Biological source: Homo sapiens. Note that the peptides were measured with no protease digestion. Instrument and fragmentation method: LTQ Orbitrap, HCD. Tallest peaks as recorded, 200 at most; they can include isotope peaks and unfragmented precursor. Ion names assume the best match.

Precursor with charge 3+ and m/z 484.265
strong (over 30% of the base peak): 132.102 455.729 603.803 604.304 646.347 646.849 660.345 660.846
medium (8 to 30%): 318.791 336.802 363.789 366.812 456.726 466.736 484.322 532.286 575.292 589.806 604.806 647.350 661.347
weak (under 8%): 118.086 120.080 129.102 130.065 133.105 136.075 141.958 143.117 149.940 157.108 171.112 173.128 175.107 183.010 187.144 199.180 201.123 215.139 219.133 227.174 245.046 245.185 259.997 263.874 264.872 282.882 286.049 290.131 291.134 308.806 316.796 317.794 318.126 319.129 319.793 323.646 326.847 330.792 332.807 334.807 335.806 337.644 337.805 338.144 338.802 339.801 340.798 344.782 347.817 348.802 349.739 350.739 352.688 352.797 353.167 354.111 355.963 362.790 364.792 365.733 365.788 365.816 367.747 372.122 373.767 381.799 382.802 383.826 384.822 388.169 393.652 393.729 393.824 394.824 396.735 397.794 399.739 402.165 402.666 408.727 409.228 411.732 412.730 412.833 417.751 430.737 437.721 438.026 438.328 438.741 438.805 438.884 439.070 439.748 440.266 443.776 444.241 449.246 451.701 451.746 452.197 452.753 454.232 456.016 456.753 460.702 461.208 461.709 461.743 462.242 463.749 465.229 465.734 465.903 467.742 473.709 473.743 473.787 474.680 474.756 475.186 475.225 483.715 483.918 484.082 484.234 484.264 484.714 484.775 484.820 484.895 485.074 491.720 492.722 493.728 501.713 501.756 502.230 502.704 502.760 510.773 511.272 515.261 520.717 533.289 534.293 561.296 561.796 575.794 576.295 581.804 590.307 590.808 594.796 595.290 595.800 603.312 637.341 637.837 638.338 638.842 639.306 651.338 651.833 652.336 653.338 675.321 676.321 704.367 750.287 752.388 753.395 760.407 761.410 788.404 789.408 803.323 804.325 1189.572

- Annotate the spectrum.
  132.102	y1
245.185	y2
532.286	b4
660.345	b5
408.727	b6++
510.773	b8++
575.292	b9++
603.803	b10++
227.174	y2-H2O
515.261	b4-NH3
473.743	b7-NH3++
1189.572	b10-NH3
594.796	b10-H2O++
595.290	b10-NH3++
651.338	b11-H2O++
651.833	b11-NH3++
484.264	precursor+++
143.117	internal GL-CO
171.112	internal GL
120.080	immonium F
133.105	y1 iso1
409.228	b6++ iso1
511.272	b8++ iso1
533.289	b4 iso1
534.293	b4 iso2
575.794	b9++ iso1
576.295	b9++ iso2
604.304	b10++ iso1
604.806	b10++ iso2
652.336	b11-NH3++ iso1
661.347	b5 iso1

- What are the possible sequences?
  RLFDQRFGEGLL
Reliability: 99%

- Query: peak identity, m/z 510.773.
  The signal at m/z 510.773 is annotated b8++: the first 8 residues (RLFDQRFG), charge 2+.